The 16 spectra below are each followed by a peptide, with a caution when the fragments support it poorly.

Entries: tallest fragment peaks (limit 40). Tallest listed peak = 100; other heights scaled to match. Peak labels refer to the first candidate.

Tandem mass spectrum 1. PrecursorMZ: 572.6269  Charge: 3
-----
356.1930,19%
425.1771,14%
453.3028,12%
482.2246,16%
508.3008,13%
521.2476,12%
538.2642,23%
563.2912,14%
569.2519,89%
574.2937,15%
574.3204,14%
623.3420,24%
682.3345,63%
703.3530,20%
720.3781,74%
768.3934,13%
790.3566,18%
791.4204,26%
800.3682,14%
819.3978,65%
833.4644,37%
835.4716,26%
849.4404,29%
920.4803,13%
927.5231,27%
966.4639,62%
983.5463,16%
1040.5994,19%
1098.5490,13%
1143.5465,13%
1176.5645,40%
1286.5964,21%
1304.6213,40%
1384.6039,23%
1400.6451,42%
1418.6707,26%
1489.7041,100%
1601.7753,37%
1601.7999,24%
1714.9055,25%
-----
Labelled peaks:
mz,ion
482.2246,y3
569.2519,y4
682.3345,y5
819.3978,y6
966.4639,y7
1176.5645,y9
1304.6213,y10
1418.6707,y11
1489.7041,y12
574.3204,b10^2+
1286.5964,y10-H2O
1400.6451,y11-H2O
425.1771,internal-ANQQ(-nh3)
Proposed sequence: LLANQQ(-nh3)VFHISC(cam)FR, probability 35%; alternatively LLAN(-nh3)QQVFHISC(cam)FR, probability 25%; alternatively LLANQ(-nh3)QVFHISC(cam)FR, probability 15%; alternatively something unlisted, probability 25%
These differ only in where the modification sits.

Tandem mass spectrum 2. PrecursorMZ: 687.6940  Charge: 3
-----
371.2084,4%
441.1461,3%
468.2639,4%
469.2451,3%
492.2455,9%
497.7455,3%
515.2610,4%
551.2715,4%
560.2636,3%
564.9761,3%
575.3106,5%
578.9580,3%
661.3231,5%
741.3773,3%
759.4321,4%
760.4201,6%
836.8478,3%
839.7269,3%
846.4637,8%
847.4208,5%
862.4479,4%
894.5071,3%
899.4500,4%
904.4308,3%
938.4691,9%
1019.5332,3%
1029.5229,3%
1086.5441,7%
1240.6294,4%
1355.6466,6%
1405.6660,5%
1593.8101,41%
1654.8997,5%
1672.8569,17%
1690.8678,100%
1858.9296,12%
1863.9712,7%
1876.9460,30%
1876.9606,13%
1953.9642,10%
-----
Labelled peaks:
mz,ion
575.3106,y5
759.4321,y7
846.4637,y8
1029.5229,y11
515.2610,y11^2+
1086.5441,y12
1593.8101,y17
1690.8678,y18
1876.9460,y19
371.2084,b3
468.2639,b4
862.4479,b8
1672.8569,y18-H2O
1858.9296,y19-H2O
492.2455,internal-PPPAE
Proposed sequence: IAWPPPAELGGS(-h2o)GSALEEGIK, probability 35%; alternatively something unlisted, probability 65%

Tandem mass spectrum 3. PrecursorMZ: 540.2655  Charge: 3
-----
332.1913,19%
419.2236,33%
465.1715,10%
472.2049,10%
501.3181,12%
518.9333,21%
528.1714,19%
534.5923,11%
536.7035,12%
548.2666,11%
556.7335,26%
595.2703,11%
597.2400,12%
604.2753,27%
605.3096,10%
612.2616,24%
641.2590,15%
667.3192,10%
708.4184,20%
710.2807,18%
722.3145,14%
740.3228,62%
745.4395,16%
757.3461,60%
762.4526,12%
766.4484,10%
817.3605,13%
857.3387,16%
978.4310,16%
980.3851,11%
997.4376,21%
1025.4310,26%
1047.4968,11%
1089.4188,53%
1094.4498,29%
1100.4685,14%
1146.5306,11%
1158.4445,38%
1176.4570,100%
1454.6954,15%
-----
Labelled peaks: no assignments
Proposed sequence: no peptide assigned

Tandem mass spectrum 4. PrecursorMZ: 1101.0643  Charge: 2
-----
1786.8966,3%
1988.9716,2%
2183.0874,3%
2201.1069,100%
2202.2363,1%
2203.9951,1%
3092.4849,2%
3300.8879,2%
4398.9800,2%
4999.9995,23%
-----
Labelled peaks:
mz,ion
1786.8966,y16
1988.9716,y18
2201.1069,precursor
Proposed sequence: LVSN(deam)HSLHETSSVFVDSLTK, probability 40%; alternatively LVSNHSLHETSSVFVDSLTK with an M+1 precursor, probability 15%; alternatively something unlisted, probability 45%
Deamidation and a 13C precursor both add about 1 Da.

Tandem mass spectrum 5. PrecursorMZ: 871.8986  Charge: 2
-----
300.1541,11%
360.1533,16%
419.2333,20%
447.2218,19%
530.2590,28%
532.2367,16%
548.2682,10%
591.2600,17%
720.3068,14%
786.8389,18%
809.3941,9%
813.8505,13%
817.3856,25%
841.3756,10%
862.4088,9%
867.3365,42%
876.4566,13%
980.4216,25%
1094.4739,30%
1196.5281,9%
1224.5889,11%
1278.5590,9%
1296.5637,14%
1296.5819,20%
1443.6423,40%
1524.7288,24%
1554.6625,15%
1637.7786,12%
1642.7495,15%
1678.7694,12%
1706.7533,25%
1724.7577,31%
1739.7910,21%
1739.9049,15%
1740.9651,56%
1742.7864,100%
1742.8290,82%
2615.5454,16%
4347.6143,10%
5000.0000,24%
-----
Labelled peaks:
mz,ion
591.2600,y4
720.3068,y5
867.3365,y6
980.4216,y7
1094.4739,y8
1296.5637,y10
1443.6423,y11
786.8389,y12^2+
300.1541,b3
447.2218,b4
548.2682,b5
876.4566,b8
1278.5590,y10-H2O
1554.6625,y12-H2O
813.8505,y13-NH3^2+
530.2590,b5-H2O
1742.7864,precursor
Proposed sequence: VAEFTTNLM(ox)EE(cam)EEK, probability 25%; alternatively VAEFTTNLM(ox)EEE(cam)EK, probability 25%; alternatively VAEFTTNLM(ox)EEEE(cam)K, probability 20%; alternatively something unlisted, probability 30%
These differ only in where the modification sits.

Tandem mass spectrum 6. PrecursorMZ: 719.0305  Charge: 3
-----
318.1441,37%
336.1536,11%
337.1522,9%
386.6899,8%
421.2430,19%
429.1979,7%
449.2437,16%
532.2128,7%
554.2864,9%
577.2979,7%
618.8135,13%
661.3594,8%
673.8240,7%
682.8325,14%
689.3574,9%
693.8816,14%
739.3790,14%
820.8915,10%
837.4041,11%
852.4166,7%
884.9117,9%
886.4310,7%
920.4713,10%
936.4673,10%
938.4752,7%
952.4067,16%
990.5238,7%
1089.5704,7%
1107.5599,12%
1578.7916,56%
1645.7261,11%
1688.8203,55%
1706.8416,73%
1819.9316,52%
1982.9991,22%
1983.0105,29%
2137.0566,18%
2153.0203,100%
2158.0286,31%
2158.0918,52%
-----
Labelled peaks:
mz,ion
936.4673,y8
682.8325,y12^2+
739.3790,y13^2+
1578.7916,y14
1706.8416,y15
1819.9316,y16
1982.9991,y17
336.1536,b3
449.2437,b4
577.2979,b5
920.4713,b8
673.8240,y12-H2O^2+
1688.8203,y15-H2O
318.1441,b3-H2O
421.2430,a4
429.1979,internal-IEEG
Proposed sequence: ATYIQTIEEGINTH(cam)THAAK, probability 20%; alternatively ATYIQTIEEGINTHTH(cam)AAK, probability 20%; alternatively something unlisted, probability 60%
These differ only in where the modification sits.

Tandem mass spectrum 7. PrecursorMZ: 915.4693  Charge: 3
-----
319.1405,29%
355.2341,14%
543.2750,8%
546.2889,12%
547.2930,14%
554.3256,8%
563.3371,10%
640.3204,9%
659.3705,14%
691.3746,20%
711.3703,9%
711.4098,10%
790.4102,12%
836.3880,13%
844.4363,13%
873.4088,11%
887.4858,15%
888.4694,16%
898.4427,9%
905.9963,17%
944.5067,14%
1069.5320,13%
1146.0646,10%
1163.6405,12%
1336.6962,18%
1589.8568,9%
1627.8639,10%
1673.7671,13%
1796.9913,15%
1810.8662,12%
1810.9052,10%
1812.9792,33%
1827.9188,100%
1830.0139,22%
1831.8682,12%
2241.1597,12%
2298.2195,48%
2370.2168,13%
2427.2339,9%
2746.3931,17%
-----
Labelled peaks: no assignments
Proposed sequence: no confident match

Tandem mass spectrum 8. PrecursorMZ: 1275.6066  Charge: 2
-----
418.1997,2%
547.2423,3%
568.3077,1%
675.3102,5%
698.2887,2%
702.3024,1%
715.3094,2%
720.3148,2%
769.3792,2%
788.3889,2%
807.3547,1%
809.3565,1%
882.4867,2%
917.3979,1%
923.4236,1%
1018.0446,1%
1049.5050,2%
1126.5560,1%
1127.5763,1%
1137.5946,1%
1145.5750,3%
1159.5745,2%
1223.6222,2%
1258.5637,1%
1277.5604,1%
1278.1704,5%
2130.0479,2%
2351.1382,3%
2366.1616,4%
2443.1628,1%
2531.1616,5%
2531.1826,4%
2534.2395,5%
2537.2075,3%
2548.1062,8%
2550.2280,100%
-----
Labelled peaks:
mz,ion
418.1997,y3
547.2423,y4
675.3102,y5
788.3889,y6
720.3148,b6
807.3547,b7
702.3024,b6-H2O
917.3979,b8-H2O
Proposed sequence: (cam)-DFSALESQLQDTQELLQEENR, probability 15%; alternatively DFSALE(cam)SQLQDTQELLQEENR, probability 15%; alternatively something unlisted, probability 70%
These differ only in where the modification sits.

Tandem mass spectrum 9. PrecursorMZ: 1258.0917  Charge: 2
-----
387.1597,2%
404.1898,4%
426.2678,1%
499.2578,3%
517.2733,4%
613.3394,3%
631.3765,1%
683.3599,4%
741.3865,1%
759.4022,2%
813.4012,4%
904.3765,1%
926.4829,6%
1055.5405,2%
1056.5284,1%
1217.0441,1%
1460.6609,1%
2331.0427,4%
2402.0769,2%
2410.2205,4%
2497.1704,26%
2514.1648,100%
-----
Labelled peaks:
mz,ion
404.1898,y3
517.2733,y4
759.4022,y6
2331.0427,y19
2402.0769,y20
426.2678,b4
813.4012,b7
926.4829,b8
1055.5405,b9
387.1597,y3-NH3
499.2578,y4-H2O
613.3394,y5-NH3
741.3865,y6-H2O
Proposed sequence: IAQLEEELEEEQSN(-nh3)MELLNDR, probability 20%; alternatively IAQLEEELEEEQ(-nh3)SNMELLNDR, probability 15%; alternatively something unlisted, probability 65%
These differ only in where the modification sits.

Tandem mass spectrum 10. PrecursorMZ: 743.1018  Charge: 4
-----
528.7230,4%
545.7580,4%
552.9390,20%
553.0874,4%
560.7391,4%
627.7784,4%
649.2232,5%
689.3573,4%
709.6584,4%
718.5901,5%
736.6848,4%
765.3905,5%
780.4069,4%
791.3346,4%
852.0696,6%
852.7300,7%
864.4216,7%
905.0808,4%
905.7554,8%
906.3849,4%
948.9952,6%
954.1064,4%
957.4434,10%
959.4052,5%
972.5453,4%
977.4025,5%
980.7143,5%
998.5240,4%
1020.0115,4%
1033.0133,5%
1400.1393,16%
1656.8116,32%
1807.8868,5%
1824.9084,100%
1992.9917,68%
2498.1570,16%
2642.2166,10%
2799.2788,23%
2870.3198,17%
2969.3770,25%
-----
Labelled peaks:
mz,ion
1656.8116,y14
552.9390,y14^3+
864.4216,y15^2+
1824.9084,y16
1992.9917,y18
852.0696,y24^3+
2799.2788,y27
1400.1393,y27^2+
2870.3198,y28
957.4434,y28^3+
791.3346,b9
977.4025,b11
1807.8868,y16-NH3
2969.3770,precursor
Proposed sequence: VASASGGSC(pam)DAPAPAPFNHRPGSHLDSHR, probability 35%; alternatively something unlisted, probability 65%

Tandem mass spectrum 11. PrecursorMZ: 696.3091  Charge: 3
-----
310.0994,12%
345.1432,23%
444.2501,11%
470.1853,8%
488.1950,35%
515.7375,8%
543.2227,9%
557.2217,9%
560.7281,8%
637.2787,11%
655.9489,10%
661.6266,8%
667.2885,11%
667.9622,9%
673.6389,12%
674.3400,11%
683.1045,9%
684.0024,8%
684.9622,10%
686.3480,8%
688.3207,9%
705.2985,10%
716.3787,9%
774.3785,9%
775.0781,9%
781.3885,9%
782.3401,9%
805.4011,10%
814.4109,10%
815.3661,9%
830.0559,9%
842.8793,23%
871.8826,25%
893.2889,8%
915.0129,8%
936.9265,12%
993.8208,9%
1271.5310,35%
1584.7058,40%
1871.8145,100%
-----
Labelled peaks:
mz,ion
1271.5310,y10
1584.7058,y13
871.8826,y15^2+
1871.8145,y16
345.1432,b3
543.2227,y8-H2O^2+
557.2217,b6-NH3
Proposed sequence: SQEGTAEIPAEC(cam)QEEH(cam)SK, probability 20%; alternatively SQEGTAEIPAEC(cam)QE(cam)EHSK, probability 5%; alternatively SQEGTAEIPAEC(cam)QEE(cam)HSK, probability 5%; alternatively something unlisted, probability 70%
These differ only in where the modification sits.

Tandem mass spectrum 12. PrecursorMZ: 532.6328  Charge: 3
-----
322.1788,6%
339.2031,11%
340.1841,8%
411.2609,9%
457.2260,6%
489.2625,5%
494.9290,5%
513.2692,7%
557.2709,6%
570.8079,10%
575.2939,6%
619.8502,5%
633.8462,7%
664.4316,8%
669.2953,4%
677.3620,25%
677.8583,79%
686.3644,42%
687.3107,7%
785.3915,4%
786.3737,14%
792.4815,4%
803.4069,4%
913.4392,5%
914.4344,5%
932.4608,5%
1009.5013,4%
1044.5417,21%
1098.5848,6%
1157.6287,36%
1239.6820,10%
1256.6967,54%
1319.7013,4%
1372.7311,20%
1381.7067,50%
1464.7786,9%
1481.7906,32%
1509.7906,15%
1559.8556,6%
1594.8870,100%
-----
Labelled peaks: no assignments
Proposed sequence: no reliable match

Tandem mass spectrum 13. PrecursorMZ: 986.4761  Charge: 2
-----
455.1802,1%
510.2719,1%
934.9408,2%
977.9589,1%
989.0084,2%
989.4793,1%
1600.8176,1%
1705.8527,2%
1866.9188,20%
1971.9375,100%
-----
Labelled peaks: no assignments
Proposed sequence: no reliable match

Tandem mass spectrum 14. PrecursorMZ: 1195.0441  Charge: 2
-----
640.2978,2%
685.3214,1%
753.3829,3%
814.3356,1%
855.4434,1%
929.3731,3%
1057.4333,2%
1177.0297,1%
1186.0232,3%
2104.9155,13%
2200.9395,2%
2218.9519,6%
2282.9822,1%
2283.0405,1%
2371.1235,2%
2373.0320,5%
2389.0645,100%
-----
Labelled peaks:
mz,ion
814.3356,y7
929.3731,y8
1057.4333,y9
2104.9155,y19
2218.9519,y20
640.2978,b7
753.3829,b8
2200.9395,y20-H2O
1186.0232,precursor-H2O^2+
2389.0645,precursor
Proposed sequence: VANPSGNLTDTYVQDC(pam)GDGTYK, probability 35%; alternatively something unlisted, probability 65%

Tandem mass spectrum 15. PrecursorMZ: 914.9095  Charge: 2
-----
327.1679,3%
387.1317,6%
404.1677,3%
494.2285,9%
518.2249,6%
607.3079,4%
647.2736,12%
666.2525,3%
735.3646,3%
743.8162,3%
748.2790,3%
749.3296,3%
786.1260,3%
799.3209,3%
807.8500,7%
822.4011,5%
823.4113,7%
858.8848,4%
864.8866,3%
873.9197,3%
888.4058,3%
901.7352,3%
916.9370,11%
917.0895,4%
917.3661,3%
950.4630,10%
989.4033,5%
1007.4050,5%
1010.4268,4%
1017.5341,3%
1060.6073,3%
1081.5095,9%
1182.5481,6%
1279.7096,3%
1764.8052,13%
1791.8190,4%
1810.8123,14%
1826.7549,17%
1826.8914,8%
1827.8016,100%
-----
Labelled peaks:
mz,ion
494.2285,y4
607.3079,y5
735.3646,y6
822.4011,y7
950.4630,y8
1081.5095,y9
1182.5481,y10
518.2249,b4
647.2736,b5
1007.4050,b8
989.4033,b8-H2O
Proposed sequence: (carb)-LTEMETMQSQLM(ox)AEK, probability 70%; alternatively something unlisted, probability 30%

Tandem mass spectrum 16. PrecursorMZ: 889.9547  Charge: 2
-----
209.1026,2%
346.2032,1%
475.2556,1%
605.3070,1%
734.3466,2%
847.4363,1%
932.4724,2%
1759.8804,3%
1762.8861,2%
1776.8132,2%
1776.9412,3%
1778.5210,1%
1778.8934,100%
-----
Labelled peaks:
mz,ion
346.2032,y3
475.2556,y4
932.4724,y8
209.1026,b2
605.3070,b6
734.3466,b7
847.4363,b8
1778.8934,precursor
Proposed sequence: HAT(-h2o)ALEELSEQLEQAK, probability 25%; alternatively HATALE(-h2o)ELSEQLEQAK, probability 15%; alternatively something unlisted, probability 60%
These differ only in where the modification sits.

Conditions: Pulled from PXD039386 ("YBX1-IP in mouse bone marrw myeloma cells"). organism=Mus musculus. The sample: material: bone marrow myeloma cells; treatment: immunoprecipitation with anti-YBX1 antibody; extract: YBX1 immunoprecipitate, in-gel trypsin digest. enzyme=trypsin. For these measurements the instrument was Q Exactive HF and fragmentation was done by CID.